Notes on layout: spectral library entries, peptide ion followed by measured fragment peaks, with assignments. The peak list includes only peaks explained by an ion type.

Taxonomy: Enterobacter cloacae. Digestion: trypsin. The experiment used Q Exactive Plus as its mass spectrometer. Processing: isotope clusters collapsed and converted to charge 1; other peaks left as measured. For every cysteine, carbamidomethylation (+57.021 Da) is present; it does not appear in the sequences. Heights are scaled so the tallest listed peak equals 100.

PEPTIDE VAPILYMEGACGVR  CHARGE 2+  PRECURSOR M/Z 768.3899
pk 136.08 7 (Imm-Y) | pk 141.10 2 (int(AP-CO)) | pk 143.12 6 (a_2) | pk 169.10 3 (int(AP)) | pk 171.11 6 (b_2) | pk 175.12 12 (y_1) | pk 183.15 50 (int(PI-CO)) | pk 211.14 45 (int(PI)) | pk 249.16 2 (int(LY-CO)) | pk 268.17 12 (b_3) |
pk 277.15 3 (int(LY)) | pk 282.18 3 (int(API)) | pk 324.23 27 (int(PIL)) | pk 331.21 2 (y_3) | pk 353.26 5 (a_4) | pk 381.25 6 (b_4) | pk 395.26 3 (int(APIL)) | pk 466.34 2 (a_5) | pk 474.22 3 (y_4-NH3) | pk 487.29 8 (int(PILY)) |
pk 491.24 5 (y_4) | pk 494.33 3 (b_5) | pk 562.28 4 (y_5) | pk 618.33 2 (int(PILYM)) | pk 619.30 28 (y_6) | pk 657.40 2 (b_6) | pk 748.34 32 (y_7) | pk 879.38 56 (y_8) | pk 1024.43 2 (y_9-H2O) | pk 1042.45 100 (y_9) |
pk 1155.53 89 (y_10) | pk 1268.62 11 (y_11) | pk 1365.67 30 (y_12)
Confidence: 0.99

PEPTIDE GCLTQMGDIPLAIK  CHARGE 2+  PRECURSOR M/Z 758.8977
pk 129.10 32 (y_1-H2O) | pk 130.09 14 (y_1-NH3) | pk 147.11 31 (y_1) | pk 218.06 71 (b_2) | pk 260.20 17 (y_2) | pk 282.18 17 (int(PLA)) | pk 331.14 21 (b_3) | pk 331.23 16 (y_3) | pk 395.27 13 (int(IPLA)) | pk 541.37 100 (y_5) |
pk 654.46 27 (y_6) | pk 826.51 66 (y_8) | pk 957.55 57 (y_9) | pk 1068.59 17 (y_10-NH3) | pk 1085.61 13 (y_10) | pk 1186.65 23 (y_11)
Confidence: 0.99

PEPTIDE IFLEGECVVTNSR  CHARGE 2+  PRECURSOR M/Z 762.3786
pk 120.08 40 (Imm-F) | pk 158.09 15 (y_1-NH3) | pk 175.12 58 (y_1) | pk 233.17 68 (a_2) | pk 261.16 80 (b_2) | pk 376.20 13 (y_3) | pk 477.24 23 (y_4) | pk 576.31 30 (y_5) | pk 675.38 13 (y_6) | pk 835.41 45 (y_7) |
pk 964.45 18 (y_8) | pk 1021.47 100 (y_9) | pk 1150.52 78 (y_10) | pk 1263.60 94 (y_11)
Confidence: 0.99

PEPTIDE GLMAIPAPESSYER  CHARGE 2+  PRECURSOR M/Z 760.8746
pk 136.08 2 (Imm-Y) | pk 143.12 2 (a_2) | pk 169.10 1 (int(PA)) | pk 171.11 3 (b_2) | pk 175.12 3 (y_1) | pk 203.09 2 (int(MA)) | pk 302.15 17 (b_3) | pk 345.20 5 (a_4) | pk 373.19 24 (b_4) | pk 458.28 4 (a_5) |
pk 486.28 3 (b_5) | pk 641.29 3 (y_5) | pk 867.39 10 (y_7) | pk 938.42 2 (y_8) | pk 1035.48 100 (y_9) | pk 1148.56 4 (y_10) | pk 1219.60 1 (y_11)
Confidence: 0.99

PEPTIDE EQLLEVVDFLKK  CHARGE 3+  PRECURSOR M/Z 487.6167
pk 102.06 19 (a_1) | pk 120.08 37 (Imm-F) | pk 129.10 57 (y_1-H2O) | pk 130.09 13 (y_1-NH3) | pk 147.11 24 (y_1) | pk 199.18 47 (int(LL-CO)) | pk 201.12 38 (int(EV-CO)) | pk 215.14 29 (int(LE-CO)) | pk 227.18 22 (int(LL)) | pk 229.12 17 (int(EV)) |
pk 235.11 6 (int(DF-CO)) | pk 240.10 63 (b_2-H2O) | pk 242.19 13 (int(LK)) | pk 243.13 48 (int(LE)) | pk 258.11 19 (b_2) | pk 263.10 14 (int(DF)) | pk 275.21 32 (y_2) | pk 342.20 8 (int(LEV)) | pk 353.18 43 (b_3-H2O) | pk 356.22 15 (int(LLE)) |
pk 362.17 15 (int(VDF)) | pk 371.19 9 (b_3) | pk 376.19 8 (int(DFL)) | pk 388.29 17 (y_3) | pk 466.27 6 (b_4-H2O) | pk 467.25 8 (b_4-NH3) | pk 475.26 6 (int(VDFL)) | pk 535.36 42 (y_4) | pk 613.32 7 (b_5) | pk 650.39 88 (y_5) |
pk 749.46 100 (y_6) | pk 848.52 82 (y_7) | pk 959.56 58 (y_8-H2O) | pk 960.55 5 (y_8-NH3) | pk 977.57 69 (y_8) | pk 1090.65 29 (y_9) | pk 1203.72 21 (y_10) | pk 1313.78 6 (y_11-H2O)
Confidence: 0.99

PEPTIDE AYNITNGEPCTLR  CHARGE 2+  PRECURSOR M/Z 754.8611
pk 136.08 19 (Imm-Y) | pk 175.12 18 (y_1) | pk 200.14 32 (int(NI-CO)) | pk 207.11 20 (a_2) | pk 228.14 11 (int(NI)) | pk 235.11 22 (b_2) | pk 278.11 9 (int(YN)) | pk 349.15 41 (b_3) | pk 629.30 4 (y_5-NH3) | pk 646.34 56 (y_5) |
pk 775.38 10 (y_6) | pk 832.40 31 (y_7) | pk 946.44 44 (y_8) | pk 1047.49 100 (y_9) | pk 1160.57 18 (y_10)
Confidence: 0.99